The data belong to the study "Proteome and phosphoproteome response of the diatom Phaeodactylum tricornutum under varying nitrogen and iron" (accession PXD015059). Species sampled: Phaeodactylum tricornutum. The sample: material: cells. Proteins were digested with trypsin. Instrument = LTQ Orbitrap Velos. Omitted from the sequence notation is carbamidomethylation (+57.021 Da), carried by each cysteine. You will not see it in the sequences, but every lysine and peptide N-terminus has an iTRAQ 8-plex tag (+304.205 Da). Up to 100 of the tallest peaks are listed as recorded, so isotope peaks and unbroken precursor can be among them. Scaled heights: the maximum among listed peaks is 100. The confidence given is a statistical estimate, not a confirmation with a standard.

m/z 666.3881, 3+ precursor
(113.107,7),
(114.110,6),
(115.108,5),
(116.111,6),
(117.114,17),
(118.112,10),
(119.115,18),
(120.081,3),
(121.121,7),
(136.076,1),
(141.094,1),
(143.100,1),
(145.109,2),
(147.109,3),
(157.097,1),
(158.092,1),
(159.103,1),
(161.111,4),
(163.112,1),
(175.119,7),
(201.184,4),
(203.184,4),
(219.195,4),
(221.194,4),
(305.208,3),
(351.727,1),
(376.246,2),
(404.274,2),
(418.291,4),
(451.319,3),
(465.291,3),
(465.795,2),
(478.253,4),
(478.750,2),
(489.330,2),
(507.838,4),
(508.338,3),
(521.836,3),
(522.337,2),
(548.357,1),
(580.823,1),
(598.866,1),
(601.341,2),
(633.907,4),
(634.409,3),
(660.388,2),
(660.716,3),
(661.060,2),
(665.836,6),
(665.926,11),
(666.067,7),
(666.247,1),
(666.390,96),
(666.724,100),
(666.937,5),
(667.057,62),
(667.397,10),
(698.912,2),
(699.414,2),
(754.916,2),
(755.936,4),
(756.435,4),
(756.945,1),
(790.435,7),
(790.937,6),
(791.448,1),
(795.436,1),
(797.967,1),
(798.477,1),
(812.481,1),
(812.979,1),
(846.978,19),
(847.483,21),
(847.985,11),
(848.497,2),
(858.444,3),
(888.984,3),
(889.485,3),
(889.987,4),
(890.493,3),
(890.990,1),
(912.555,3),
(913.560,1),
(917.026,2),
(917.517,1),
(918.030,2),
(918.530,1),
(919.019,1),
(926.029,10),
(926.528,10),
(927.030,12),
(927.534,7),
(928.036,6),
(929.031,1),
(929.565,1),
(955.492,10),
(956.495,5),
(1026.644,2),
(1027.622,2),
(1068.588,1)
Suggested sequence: LAGRLNLPGAENLQAR, 99%
Calculated mass: 1996.1485 Da
Intensity explained: 66%
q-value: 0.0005
Protein match: Clathrin heavy chain linker core motif domain-containing protein (PTTT1_LOCUS16091, A0A8J9S407)
Organism: Phaeodactylum tricornutum
Precursor neutral mass: 1996.142 Da
Order not fixed by the main ion series: G3-R4, L5-N6, A10-E11, Q14-A15
Ion assignments: tag reporter = 113.107, tag reporter = 114.110, tag reporter = 115.108, tag reporter = 116.111, tag reporter = 117.114, tag reporter = 118.112, tag reporter = 119.115, tag reporter = 121.121, y1-NH3 = 158.092, y1 = 175.119, b4(2+) = 351.727, b1 = 418.291, b6(2+) = 465.291, b6(2+) isotope = 465.795, y9(2+) = 478.253, y9(2+) isotope = 478.750, b2 = 489.330, b7(2+) = 521.836, b7(2+) isotope = 522.337, b9(2+) = 598.866, y5 = 601.341, precursor-H2O(3+) = 660.388, precursor-NH3(3+) = 660.716, precursor(3+) = 666.390, precursor(3+) isotope = 666.724, precursor(3+) 2nd isotope = 667.057, precursor(3+) 3rd isotope = 667.397, b11(2+) = 698.912, b11(2+) isotope = 699.414, y14(2+) = 754.916, b12(2+) = 755.936, b12(2+) isotope = 756.435, y15(2+) = 790.435, y15(2+) isotope = 790.937, b13(2+) = 812.481, b13(2+) isotope = 812.979, y8 = 858.444, b6-NH3 = 912.555, b6-NH3 isotope = 913.560, b6 = 929.565, y9 = 955.492, y9 isotope = 956.495, y10 = 1068.588